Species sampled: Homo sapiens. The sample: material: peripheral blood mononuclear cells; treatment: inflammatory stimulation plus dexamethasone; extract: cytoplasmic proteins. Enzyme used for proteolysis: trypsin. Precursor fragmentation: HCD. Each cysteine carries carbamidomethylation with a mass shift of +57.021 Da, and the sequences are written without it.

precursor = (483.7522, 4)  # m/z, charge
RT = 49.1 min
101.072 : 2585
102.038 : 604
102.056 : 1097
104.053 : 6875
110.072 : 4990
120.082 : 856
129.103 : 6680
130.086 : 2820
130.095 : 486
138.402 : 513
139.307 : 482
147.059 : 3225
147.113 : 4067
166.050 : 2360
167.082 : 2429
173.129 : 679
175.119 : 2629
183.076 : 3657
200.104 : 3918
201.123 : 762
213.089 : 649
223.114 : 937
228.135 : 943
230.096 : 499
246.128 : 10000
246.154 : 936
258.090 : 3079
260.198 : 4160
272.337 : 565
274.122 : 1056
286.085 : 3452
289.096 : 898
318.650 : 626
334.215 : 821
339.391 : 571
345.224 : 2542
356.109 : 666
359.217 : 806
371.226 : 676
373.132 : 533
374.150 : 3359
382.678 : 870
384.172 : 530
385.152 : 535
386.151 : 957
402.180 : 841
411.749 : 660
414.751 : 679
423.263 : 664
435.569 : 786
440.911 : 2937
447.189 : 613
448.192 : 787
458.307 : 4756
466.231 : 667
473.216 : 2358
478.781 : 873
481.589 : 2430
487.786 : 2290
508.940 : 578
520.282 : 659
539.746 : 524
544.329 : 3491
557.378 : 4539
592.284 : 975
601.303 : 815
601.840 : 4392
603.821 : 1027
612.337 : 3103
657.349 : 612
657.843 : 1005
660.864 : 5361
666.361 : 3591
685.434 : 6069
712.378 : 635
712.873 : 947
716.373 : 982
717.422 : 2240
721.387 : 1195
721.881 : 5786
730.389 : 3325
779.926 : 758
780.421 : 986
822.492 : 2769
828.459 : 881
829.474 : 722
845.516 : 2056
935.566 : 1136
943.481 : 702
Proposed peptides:
- (carb)-AQMVQEDLEKTRAELK (near certain)
Elemental formula: C80H138N24O29S; Monoisotopic mass: 1930.9782 Da; Precursor error: +0.8 ppm; Bond coverage: 10 of 15; Protein match: Moesin (MSN, P26038); Protein positions: 449-464; Precursor neutral mass: 1930.980 Da
Peak annotations: 101.072 = imm(Q), 102.056 = imm(E), 104.053 = imm(M), 129.103 = y1-18, 130.086 = y1-17, 147.113 = y1, 260.198 = y2, 359.217 = y6^2, 371.226 = y3-18, 373.132 = QED internal, 374.150 = b3, 414.751 = y7-17^2, 423.263 = y7^2, 473.216 = b4, 478.781 = y8-18^2, 487.786 = y8^2, 520.282 = y13^3, 544.329 = y9^2, 601.840 = y10^2, 657.349 = y11-18^2, 657.843 = y11-17^2, 666.361 = y11^2, 717.422 = y6, 721.387 = y12-18^2, 721.881 = y12-17^2, 730.389 = y12^2, 779.926 = y13^2, 780.421 = y13^2+i, 845.516 = y7